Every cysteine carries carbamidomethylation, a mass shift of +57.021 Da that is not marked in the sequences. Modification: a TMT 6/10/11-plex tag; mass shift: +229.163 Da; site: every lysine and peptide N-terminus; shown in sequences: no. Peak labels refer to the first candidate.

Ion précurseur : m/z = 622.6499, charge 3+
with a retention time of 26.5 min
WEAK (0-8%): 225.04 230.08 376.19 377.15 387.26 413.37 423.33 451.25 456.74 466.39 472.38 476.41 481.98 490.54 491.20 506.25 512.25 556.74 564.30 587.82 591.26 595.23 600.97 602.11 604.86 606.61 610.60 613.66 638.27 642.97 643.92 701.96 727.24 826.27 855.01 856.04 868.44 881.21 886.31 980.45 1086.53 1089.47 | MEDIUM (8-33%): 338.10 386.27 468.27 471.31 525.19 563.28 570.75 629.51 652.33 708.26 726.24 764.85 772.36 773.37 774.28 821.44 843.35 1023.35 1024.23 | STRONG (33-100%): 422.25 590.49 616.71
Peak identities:
563.28  y5
726.24  y6 +Y
886.31  y7 +C
1023.35  y8 +H
512.25  y8^2
386.27  b1 +R
843.35  b6
422.25  b6^2
980.45  b7 +H
570.75  b8^2 +C
652.33  b9^2 +Y
708.26  y6-18
525.19  b3-17
616.71  p-18^3
387.26  b1 M+1
564.30  y5 M+1
727.24  y6 M+1
1024.23  y8 M+1
Possible peptides:
1) RGVVSDHCYPFSGR, probability 0.99
Mods: only the fixed ones
Calculated mass: 1864.9205 Da
Share of listed intensity explained: 50%
Bonds covered: 5 of 13
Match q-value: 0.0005
Taxon: Homo sapiens
Order not fixed by the main ion series: G2-D6, P10-R14

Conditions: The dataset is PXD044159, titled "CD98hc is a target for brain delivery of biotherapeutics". The sample was taken from Homo sapiens. The digestion used trypsin. The instrument was Orbitrap Fusion, and the fragmentation method was CID. Fragments were measured at unit resolution, so match them within 0.5 m/z.